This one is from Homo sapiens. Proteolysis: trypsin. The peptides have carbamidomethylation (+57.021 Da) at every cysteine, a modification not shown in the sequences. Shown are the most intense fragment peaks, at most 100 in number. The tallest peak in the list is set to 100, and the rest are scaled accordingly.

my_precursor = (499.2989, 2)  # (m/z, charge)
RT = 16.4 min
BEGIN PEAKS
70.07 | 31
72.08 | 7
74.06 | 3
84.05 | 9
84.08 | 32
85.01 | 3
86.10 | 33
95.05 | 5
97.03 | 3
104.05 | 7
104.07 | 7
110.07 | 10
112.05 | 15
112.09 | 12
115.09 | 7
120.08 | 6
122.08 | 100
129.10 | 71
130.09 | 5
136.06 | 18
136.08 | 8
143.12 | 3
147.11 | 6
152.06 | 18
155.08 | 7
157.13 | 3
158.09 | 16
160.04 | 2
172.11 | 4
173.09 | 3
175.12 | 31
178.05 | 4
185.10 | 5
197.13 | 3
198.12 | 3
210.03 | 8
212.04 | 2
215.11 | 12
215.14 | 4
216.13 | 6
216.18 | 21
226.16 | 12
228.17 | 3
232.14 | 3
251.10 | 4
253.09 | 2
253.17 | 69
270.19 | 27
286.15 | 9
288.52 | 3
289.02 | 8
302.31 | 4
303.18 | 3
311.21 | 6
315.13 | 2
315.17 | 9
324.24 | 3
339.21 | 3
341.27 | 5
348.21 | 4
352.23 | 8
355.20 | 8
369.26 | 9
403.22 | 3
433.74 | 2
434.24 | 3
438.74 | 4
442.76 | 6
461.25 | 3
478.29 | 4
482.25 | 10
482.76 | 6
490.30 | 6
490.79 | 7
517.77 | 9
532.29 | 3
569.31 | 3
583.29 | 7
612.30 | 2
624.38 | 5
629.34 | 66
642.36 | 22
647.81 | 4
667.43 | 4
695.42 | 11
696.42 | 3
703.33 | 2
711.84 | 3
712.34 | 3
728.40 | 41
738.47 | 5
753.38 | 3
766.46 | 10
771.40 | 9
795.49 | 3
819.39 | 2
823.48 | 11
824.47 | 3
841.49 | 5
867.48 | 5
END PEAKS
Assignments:
m/z 175.12: y1
m/z 232.14: y2
m/z 303.18: y3
m/z 461.25: y5
m/z 532.29: y6
m/z 629.34: y7
m/z 315.17: y7 2+
m/z 728.40: y8
m/z 442.76: y9 2+
m/z 270.19: b2
m/z 369.26: b3
m/z 624.38: b6
m/z 695.42: b7
m/z 348.21: b7 2+
m/z 766.46: b8
m/z 823.48: b9
m/z 158.09: y1-NH3
m/z 215.11: y2-NH3
m/z 286.15: y3-NH3
m/z 612.30: y7-NH3
m/z 867.48: y9-NH3
m/z 434.24: y9-NH3 2+
m/z 253.17: b2-NH3
m/z 352.23: b3-NH3
m/z 339.21: b7-H2O 2+
m/z 341.27: a3
m/z 490.30: prec-H2O 2+
m/z 490.79: prec-NH3 2+
m/z 197.13: int VP
m/z 355.20: int VPAS
m/z 70.07: imm. P
m/z 72.08: imm. V
m/z 86.10: imm. L/I
m/z 112.09: imm. R-NH3
Proposed peptide: IRVPASAAGR [99%]
Formula: C42H76N16O12
Error: +0.4 ppm
Matched intensity: 46%
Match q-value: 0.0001
Protein's organism: Homo sapiens
Observed mass: 996.583 Da